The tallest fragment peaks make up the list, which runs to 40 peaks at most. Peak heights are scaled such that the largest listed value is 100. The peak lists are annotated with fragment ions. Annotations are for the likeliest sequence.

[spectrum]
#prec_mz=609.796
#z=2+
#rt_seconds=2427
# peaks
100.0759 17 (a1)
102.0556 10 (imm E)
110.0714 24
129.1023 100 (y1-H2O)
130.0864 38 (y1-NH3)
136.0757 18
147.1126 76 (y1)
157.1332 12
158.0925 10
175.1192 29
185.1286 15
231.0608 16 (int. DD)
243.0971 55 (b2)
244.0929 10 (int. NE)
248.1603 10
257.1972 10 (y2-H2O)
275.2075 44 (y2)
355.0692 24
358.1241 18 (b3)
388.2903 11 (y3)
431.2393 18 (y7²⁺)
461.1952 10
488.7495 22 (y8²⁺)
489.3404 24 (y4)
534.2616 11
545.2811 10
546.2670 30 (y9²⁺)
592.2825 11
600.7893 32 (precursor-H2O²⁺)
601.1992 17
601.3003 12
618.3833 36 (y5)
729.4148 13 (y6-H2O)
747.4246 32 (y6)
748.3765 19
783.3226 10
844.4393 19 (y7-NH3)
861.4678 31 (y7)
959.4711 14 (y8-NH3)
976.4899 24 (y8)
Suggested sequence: (+27.99)-VDDNEETIKK (high, 90%)
Chemical formula: C50H83N13O22; Protein's organism: Mus musculus; Observed mass: 1217.577 Da

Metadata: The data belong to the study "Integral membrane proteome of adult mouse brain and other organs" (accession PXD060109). The sample was sourced from Mus musculus. Recorded for this sample: genotype: wild type; material: skeletal muscle; extract: integral membrane fraction (carbonate-extracted); time: adult. The enzyme used for digestion was trypsin.